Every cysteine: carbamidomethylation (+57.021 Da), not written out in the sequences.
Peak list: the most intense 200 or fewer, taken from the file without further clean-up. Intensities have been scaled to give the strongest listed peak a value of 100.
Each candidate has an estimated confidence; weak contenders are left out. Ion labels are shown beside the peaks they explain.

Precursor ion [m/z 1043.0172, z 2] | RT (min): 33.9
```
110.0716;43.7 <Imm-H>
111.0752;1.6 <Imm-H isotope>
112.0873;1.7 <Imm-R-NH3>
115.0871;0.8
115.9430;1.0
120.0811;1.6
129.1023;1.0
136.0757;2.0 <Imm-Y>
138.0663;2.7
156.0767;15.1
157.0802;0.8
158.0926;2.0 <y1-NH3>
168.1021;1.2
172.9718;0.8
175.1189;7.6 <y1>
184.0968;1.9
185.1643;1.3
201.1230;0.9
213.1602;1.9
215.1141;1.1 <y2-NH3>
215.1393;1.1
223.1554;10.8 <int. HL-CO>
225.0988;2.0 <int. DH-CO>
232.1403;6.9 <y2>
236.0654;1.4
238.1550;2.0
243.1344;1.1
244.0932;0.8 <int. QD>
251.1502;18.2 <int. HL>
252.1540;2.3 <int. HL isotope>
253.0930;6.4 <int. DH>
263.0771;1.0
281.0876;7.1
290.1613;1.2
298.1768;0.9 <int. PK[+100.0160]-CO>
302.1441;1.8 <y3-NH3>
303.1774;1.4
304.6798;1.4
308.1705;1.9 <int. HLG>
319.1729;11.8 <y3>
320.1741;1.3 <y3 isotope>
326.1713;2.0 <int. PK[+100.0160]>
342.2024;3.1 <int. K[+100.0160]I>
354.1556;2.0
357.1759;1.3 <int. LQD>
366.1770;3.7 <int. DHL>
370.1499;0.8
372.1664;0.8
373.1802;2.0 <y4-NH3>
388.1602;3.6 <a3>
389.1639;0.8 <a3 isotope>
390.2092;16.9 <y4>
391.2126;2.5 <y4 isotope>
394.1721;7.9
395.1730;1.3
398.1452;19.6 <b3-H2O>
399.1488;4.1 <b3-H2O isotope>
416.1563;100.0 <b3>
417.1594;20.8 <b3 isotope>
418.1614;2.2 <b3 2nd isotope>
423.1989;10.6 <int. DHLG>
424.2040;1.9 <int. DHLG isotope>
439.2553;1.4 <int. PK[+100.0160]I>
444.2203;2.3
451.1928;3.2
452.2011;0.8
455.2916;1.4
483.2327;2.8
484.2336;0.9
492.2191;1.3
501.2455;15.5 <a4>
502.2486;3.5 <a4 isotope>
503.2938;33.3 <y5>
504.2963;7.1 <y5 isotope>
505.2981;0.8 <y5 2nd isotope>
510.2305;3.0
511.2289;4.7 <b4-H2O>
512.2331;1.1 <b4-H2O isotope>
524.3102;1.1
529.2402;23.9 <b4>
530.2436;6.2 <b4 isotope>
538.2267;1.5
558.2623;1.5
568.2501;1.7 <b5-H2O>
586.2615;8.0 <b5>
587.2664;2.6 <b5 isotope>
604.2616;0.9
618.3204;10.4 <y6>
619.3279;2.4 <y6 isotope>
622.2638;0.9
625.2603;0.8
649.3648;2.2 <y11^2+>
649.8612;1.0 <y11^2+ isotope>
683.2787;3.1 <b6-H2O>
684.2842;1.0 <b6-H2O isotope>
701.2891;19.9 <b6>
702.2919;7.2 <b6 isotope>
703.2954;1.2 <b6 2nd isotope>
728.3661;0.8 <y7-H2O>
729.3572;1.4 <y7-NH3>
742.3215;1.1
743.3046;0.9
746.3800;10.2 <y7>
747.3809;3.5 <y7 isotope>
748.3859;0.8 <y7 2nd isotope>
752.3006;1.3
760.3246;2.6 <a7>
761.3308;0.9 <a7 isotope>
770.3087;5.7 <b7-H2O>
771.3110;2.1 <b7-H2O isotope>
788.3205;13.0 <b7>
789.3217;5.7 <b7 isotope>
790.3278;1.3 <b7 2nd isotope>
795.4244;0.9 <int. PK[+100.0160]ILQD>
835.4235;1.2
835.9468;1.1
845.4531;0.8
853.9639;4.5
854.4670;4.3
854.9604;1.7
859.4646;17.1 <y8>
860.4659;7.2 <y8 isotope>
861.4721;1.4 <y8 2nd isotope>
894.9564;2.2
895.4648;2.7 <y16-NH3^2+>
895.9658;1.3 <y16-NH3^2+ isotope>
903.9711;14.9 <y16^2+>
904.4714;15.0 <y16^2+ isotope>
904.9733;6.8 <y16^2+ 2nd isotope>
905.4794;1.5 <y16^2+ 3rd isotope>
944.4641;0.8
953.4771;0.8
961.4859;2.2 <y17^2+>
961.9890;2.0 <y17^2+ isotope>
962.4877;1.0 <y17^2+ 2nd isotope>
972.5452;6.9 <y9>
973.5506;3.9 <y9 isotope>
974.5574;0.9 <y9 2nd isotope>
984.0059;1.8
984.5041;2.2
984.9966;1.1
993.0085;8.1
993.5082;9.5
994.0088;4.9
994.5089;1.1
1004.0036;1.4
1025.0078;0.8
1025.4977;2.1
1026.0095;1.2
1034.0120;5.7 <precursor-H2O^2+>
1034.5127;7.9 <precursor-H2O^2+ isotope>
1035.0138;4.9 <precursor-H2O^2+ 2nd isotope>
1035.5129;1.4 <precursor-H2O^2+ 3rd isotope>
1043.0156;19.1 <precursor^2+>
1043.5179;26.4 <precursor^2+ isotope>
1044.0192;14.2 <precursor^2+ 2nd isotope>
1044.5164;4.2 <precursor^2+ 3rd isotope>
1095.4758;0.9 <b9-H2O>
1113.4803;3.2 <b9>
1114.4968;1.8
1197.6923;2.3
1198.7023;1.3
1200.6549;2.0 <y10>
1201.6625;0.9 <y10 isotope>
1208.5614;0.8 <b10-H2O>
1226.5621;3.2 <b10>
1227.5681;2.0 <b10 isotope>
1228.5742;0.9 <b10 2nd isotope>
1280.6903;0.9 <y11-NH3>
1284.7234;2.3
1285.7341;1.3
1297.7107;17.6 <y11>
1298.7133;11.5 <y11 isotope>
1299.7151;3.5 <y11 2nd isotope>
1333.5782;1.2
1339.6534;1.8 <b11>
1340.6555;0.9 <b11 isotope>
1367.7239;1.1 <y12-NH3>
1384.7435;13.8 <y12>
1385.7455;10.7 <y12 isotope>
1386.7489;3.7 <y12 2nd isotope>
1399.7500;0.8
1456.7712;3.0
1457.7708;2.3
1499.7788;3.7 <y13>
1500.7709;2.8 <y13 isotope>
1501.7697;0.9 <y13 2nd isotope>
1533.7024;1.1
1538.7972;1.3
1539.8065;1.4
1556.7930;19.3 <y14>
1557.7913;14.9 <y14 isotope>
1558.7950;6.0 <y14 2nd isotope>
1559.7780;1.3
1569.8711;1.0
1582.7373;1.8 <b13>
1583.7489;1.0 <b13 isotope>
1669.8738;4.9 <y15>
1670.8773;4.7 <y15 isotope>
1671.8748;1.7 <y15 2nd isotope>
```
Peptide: YDHLGDSPK[+100.0160]ILQDIASGR
Reliability: 99%
Elemental formula: C90H141N25O32
Theoretical neutral mass: 2084.0174 Da
Precursor error: +1.2 ppm
Share of listed intensity explained: 84%
Backbone bonds with an ion: 17 of 17
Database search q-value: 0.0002
Stretches of unproven order: none

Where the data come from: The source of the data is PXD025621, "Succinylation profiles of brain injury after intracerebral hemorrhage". The sample originates from Mus musculus. Conditions of this sample: strain: C57BL/6; material: brain tissue; treatment: sham (saline injection); time: 3 days after surgery; extract: succinyllysine-enriched peptides. Protease used: trypsin. Recorded with HCD fragmentation (instrument: Q Exactive HF).